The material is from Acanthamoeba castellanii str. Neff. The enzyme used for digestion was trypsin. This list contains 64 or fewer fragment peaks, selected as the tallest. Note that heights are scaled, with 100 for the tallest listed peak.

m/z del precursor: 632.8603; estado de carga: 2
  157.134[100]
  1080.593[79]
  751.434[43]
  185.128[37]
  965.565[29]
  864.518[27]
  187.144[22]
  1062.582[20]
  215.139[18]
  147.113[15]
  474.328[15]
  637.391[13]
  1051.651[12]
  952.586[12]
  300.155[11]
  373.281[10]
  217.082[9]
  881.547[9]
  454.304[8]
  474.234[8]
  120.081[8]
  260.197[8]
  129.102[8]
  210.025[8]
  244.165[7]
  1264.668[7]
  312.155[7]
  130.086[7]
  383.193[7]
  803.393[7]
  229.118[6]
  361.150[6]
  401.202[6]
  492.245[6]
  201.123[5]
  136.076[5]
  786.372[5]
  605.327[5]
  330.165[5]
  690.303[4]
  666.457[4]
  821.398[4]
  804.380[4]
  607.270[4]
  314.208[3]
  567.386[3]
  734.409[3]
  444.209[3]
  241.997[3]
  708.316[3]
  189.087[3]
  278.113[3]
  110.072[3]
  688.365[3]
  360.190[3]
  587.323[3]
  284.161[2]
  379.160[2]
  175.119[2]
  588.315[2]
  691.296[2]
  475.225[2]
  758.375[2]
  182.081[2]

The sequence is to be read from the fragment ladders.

Charge 2+ and m/z 632.8603 put the neutral mass of the precursor at 1263.706 Da.

y ions, from the C-terminus, starting at water plus a proton (19.018):
y1 147.113: +128.095 = K
y2 260.197: +113.084 = L/I
y3 373.281: +113.084 = L/I
y4 474.328: +101.047 = T
y5 637.391: +163.063 = Y
y6 751.434: +114.043 = N
y7 864.518: +113.084 = L/I
y8 965.565: +101.047 = T
y9 1080.593: +115.028 = D
Last y -> MH+ (whole peptide): 184.12 = a gap consistent with A + L/I

From the N-terminus, the b series, with one proton (1.007) as its origin:
b2 185.128: +184.121 = a gap consistent with A + L/I
b3 300.155: +115.027 = D
b4 401.202: +101.047 = T

These steps get as far as [184.121]DTLNYTLLK, leaving the gaps open. L = Leu or Ile.

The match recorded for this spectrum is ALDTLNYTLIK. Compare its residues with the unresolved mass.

AL accounts for the 184.121 gap (calc. 184.121).
Peptide mass: 1263.707 Da (calculated).

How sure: 99%
Fragment matches: a2 at 157.13 | y9 at 1080.59 | y6 at 751.43 | b2 at 185.13 | y8 at 965.57 | y7 at 864.52 | y9-H2O at 1062.58 | y1 at 147.11 | y4 at 474.33 | y5 at 637.39 | b3 at 300.16 | y3 at 373.28 | internal-DT at 217.08 | y2 at 260.20 | y1-H2O at 129.10 | internal-LDT-H2O at 312.16 | y1-NH3 at 130.09 | b4-H2O at 383.19 | internal-LD at 229.12 | internal-NYT-H2O at 361.15 | b4 at 401.20 | internal-TLNY at 492.25 | internal-LD-CO at 201.12 | Y immonium at 136.08 | internal-LDT at 330.17 | y6-NH3 at 734.41 | internal-DTLN at 444.21 | internal-DT-CO at 189.09 | internal-NY at 278.11 | internal-NYT at 379.16
Probably mixed in: TIVASQVLPLPK, 2+, precursor 633.39. Ions: b2 at 215.14 | y2 at 244.17 | b3 at 314.21 | y4 at 454.30 | y5 at 567.39 | y6 at 666.46 | y8 at 881.55 | y9 at 952.59 | y10 at 1051.65